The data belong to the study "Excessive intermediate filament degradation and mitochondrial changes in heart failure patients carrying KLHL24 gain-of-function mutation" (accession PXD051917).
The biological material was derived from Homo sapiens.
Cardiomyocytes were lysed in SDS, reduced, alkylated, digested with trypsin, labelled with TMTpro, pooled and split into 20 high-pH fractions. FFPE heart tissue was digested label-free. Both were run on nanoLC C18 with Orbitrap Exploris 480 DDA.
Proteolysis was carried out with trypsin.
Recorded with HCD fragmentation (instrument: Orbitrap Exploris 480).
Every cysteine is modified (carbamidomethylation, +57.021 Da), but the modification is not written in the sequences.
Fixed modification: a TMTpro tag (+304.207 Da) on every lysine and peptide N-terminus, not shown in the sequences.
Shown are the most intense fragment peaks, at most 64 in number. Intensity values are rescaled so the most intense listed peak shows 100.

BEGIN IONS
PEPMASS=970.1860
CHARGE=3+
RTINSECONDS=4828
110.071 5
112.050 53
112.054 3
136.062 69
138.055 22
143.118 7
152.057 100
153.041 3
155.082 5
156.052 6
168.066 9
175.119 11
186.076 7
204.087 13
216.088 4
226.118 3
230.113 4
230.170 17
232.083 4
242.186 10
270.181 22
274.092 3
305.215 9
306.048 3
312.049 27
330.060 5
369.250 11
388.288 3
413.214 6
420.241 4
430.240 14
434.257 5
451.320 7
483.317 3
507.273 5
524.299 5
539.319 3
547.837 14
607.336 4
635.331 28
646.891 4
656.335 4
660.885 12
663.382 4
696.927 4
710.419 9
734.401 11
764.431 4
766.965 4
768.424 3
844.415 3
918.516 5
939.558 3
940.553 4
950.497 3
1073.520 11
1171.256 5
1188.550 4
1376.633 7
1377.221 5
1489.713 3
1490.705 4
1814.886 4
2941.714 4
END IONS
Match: EKVEPEVLSTDTQTSPEPGTR (confidence 99%)
PTMs: only the fixed ones; Molecular formula: C112[13C]14H208N28[15N]4O45; Calculated mass: 2907.5322 Da; Precursor mass error: +1.3 ppm; Bond coverage: 12 of 20; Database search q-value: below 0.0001; Observed mass: 2907.536 Da; Order not shown by the fragments: K2-V3, P5-E6, S9-T10, T12-Q13, T14-S15, P16-E17, P18-T20
Peak assignments: 175.119 -> y1, 430.240 -> y4, 656.335 -> y6, 844.415 -> y8, 1073.520 -> y10, 1188.550 -> y11, 1376.633 -> y13, 1489.713 -> y14, 1814.886 -> y17, 434.257 -> b1, 483.317 -> b3²⁺, 547.837 -> b4²⁺, 660.885 -> b6²⁺, 710.419 -> b7²⁺, 766.965 -> b8²⁺, 918.516 -> b11²⁺, 413.214 -> y4-NH3, 305.215 -> tag ion, 1490.705 -> y14 M+1